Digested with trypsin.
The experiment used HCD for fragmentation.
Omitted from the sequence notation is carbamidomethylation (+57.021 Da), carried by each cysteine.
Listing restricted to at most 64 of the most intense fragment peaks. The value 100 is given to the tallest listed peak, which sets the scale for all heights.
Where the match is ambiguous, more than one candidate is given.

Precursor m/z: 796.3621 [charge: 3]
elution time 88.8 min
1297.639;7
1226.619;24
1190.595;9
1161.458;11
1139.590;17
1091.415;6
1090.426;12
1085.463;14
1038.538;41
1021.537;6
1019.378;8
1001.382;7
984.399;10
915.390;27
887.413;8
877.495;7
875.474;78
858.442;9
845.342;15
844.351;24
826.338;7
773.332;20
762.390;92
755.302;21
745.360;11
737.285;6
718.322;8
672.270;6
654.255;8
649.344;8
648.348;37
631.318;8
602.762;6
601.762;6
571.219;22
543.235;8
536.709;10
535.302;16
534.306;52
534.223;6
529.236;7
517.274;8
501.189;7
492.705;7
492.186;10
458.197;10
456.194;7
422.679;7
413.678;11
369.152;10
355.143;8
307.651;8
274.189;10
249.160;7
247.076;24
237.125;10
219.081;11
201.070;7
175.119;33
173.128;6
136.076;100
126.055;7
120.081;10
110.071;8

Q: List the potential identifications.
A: MDPPCTN(+0.98)TTAASTYLNNPYVR
Match confidence: probable, 90%

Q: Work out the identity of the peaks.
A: {"y1": 175.119, "y2": 274.189, "y4": 534.306, "y5": 648.348, "y6": 762.390, "y7": 875.474, "y8": 1038.538, "y9": 1139.590, "y10": 1226.619, "y11": 1297.639, "b2": 247.076, "b9": 1019.378, "b10": 1090.426, "b11": 1161.458, "y4-NH3": 517.274, "y5-NH3": 631.318, "y6-NH3": 745.360, "y7-NH3": 858.442, "b9-H2O": 1001.382, "a2": 219.081, "PPC internal": 355.143, "PPCT internal": 456.194, "PPCTN(+0.98) internal": 571.219, "PPCTN(+0.98)T internal": 672.270, "imm. Y": 136.076}